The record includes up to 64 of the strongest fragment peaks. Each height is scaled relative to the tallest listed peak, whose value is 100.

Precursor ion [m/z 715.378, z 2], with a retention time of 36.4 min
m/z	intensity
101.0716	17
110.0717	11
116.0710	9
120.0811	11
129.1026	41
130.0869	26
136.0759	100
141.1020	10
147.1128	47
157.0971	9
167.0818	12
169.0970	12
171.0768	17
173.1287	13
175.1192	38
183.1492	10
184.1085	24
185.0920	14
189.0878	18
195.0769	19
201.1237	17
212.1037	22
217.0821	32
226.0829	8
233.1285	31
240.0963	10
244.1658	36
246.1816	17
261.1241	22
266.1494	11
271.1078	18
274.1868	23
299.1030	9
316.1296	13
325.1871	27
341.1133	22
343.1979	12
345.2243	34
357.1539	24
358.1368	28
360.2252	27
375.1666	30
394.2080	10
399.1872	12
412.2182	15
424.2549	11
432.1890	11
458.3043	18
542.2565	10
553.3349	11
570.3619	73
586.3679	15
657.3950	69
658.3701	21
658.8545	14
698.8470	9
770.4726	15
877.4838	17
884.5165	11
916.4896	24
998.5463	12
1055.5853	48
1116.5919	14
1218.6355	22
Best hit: NPYGNNISPLNVK, 99%
Modified residues: none
Molecular formula: C63H100N18O20
Monoisotopic mass: 1428.7361 Da
Explained intensity: 61%
Bond coverage: 10 of 12
Observed mass: 1428.741 Da
Fragment assignments: 136.08 = immonium Y, 570.36 = y5, 657.40 = y6, 1055.59 = y10, 147.11 = y1, 129.10 = y1-H2O, 233.13 = internal PY-CO, 375.17 = b3, 358.14 = b3-NH3, 325.19 = internal PLN, 360.23 = y3, 130.09 = y1-NH3, 357.15 = b3-H2O, 184.11 = a2, 261.12 = internal PY, 1218.64 = y11, 212.10 = b2, 195.08 = b2-NH3, 246.18 = y2, 201.12 = internal IS, 412.22 = internal NISP, 770.47 = y7, 185.09 = internal SP, 173.13 = internal IS-CO, 167.08 = internal SP-H2O, 343.20 = y3-NH3, 884.52 = y8, 424.25 = internal PLNV, 432.19 = b4, 553.33 = y5-NH3, 157.10 = internal SP-CO

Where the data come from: The digest was prepared with trypsin. Fragmentation was carried out by HCD.